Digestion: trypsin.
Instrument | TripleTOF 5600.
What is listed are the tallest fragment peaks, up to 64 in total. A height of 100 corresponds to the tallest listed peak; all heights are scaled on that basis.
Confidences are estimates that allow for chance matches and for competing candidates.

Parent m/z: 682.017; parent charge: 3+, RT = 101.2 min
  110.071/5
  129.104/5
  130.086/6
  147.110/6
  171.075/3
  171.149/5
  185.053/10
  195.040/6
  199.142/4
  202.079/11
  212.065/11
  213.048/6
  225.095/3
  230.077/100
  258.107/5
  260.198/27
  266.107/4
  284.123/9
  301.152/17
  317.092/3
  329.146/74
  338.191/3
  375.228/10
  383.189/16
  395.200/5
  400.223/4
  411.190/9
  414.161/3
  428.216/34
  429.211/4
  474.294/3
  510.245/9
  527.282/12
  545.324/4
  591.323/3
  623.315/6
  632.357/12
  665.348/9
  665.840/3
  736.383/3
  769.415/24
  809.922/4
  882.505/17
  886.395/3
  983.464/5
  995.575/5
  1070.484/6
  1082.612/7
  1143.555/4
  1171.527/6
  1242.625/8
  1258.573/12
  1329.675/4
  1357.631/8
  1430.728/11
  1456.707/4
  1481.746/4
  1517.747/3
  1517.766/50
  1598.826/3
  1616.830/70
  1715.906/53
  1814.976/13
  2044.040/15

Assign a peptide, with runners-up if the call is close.
  DNVVVSTSC[+57.0215]SLLHSAVDLK [very strong]

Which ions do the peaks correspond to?
230.077 b2
329.146 b3
1616.830 y15
1715.906 y16
1517.766 y14
428.216 b4
260.198 y2
769.415 y7
301.152 a3
882.505 y8
2044.040 parent
1814.976 y17
632.357 y6
527.282 b5
1430.728 y13
212.065 b2-H2O
202.079 a2
375.228 y3
665.348 y12 2+
411.190 b4-NH3
1082.612 y10
213.048 b2-NH3
147.110 y1
130.086 y1-NH3
110.071 imm H
995.575 y9
545.324 y5
1329.675 y12
474.294 y4
1598.826 y15-H2O